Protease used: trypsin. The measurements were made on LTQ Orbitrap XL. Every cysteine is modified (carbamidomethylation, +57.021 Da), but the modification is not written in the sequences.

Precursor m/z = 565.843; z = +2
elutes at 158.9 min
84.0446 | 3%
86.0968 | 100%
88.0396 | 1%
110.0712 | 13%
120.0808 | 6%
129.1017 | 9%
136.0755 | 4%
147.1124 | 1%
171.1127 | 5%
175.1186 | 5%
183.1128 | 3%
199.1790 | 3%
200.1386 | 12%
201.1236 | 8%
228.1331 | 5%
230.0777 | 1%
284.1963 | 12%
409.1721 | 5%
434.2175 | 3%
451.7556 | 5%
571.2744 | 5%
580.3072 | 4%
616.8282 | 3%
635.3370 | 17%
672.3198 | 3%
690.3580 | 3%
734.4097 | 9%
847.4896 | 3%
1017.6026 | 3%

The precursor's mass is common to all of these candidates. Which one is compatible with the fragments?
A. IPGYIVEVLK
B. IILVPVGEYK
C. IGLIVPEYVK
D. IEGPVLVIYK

IGLIVPEYVK, listed as C. Matched b and y fragment ions: 2 for A, 2 for B, 7 for C and 2 for D.

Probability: 99%
Labelled peaks:
ion	m/z
imm E-H2O	84.04
imm L/I	86.10
y1-H2O	129.10
imm Y	136.08
y1	147.11
b2	171.11
b3	284.20
y5	635.34
y6	734.41
y7	847.49
y9	1017.60